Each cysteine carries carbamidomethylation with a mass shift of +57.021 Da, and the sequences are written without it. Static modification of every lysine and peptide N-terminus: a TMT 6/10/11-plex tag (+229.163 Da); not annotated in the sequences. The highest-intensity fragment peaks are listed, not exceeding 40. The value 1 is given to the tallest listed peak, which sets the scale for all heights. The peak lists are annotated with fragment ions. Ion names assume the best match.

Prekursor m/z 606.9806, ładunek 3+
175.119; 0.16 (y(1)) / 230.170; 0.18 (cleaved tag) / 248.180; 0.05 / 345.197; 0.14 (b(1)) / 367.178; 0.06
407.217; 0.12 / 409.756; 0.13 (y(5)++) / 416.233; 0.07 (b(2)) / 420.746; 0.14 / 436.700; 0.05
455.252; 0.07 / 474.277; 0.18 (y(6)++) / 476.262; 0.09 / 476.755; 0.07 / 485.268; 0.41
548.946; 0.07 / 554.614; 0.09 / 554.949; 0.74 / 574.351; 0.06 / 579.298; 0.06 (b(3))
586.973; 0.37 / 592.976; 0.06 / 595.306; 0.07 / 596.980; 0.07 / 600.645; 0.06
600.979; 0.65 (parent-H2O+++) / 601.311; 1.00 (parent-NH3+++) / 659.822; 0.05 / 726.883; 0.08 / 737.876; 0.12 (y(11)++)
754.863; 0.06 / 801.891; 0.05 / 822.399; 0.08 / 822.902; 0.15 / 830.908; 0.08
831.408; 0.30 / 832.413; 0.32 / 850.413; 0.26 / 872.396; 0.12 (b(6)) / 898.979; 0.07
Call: DAYVGDEAQSKR, carrying a sodium ion in place of a proton (+21.982 Da) at an undetermined site
Match confidence: 90%
Protein match: Skeletal muscle actin 1 (ActSK1, A0A0B5J9E4)
Position in protein: 52-63
Observed mass: 1817.920 Da

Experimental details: In terms of species, the sample is from Eriocheir sinensis. Conditions of this sample: material: androgenic gland. The sample was digested using trypsin. The peptide ions were fragmented by HCD; the mass spectrometer was Q Exactive HF.